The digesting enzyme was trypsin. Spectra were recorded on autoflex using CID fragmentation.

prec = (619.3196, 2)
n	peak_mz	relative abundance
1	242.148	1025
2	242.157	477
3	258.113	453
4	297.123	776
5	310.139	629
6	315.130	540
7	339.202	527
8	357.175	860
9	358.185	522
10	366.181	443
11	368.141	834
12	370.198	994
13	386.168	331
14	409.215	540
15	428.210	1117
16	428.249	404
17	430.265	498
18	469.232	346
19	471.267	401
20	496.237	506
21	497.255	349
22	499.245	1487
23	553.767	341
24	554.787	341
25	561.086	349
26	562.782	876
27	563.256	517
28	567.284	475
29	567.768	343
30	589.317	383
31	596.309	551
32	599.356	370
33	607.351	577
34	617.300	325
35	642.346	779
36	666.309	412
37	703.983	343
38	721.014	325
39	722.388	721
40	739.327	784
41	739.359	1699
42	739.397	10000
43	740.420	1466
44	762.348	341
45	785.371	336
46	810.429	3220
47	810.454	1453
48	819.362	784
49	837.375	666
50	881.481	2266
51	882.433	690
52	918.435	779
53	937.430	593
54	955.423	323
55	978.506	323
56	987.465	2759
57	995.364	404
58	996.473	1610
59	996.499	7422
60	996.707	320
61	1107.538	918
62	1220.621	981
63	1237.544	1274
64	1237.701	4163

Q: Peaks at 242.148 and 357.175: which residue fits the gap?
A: That is a gap of 115.027, so it matches aspartate (D) (residue mass 115.027).

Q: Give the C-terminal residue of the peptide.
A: Lysine, i.e. K.

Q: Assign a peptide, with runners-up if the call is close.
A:
1) LQDAAPPDVSPK 99%

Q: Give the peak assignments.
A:
430.265,y4+
642.346,y6+
739.397,y7+
370.198,y7++
810.429,y8+
881.481,y9+
996.499,y10+
562.782,y11++
242.148,b2+
357.175,b3+
428.210,b4+
499.245,b5+
596.309,b6+
978.506,y10-H2O+
1107.538,y11-NH3+
553.767,y11-H2O++
310.139,int. PPD
315.130,int. QDA
386.168,int. QDAA
496.237,int. PPDVS